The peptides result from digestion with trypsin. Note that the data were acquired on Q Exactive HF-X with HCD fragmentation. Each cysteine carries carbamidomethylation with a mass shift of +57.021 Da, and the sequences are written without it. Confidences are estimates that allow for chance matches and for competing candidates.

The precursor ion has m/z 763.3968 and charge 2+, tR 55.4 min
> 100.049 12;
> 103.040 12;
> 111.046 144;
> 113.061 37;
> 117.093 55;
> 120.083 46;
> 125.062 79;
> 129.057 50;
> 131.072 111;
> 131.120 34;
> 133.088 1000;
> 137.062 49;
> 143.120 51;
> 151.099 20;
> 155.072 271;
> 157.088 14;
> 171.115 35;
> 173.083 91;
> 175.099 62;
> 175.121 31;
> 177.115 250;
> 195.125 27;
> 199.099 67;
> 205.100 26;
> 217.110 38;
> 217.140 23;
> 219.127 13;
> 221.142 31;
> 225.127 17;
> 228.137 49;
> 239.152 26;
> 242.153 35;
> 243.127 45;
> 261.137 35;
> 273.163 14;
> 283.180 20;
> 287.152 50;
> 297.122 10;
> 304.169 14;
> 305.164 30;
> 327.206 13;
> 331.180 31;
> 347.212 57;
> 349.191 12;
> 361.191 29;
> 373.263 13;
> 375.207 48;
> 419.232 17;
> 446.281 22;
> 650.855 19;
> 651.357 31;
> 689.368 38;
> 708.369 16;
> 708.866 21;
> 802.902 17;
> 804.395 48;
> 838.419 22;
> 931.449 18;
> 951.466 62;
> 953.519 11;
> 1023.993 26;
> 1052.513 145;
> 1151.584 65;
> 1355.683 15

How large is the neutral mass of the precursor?
1524.779 Da, from (m/z − 1.00728) × 2.

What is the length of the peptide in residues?
Its length is 14 residues.

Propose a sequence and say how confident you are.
{"GIGFVTFDSNDVVR": "99%"}

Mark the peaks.
120.083 is immonium F; 143.120 is a2; 171.115 is b2; 175.121 is y1; 228.137 is b3; 347.212 is a4; 373.263 is y3; 375.207 is b4; 689.368 is y6; 804.395 is y7; 951.466 is y8; 1052.513 is y9; 1151.584 is y10; 1355.683 is y12

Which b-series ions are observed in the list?
b2, b3 and b4.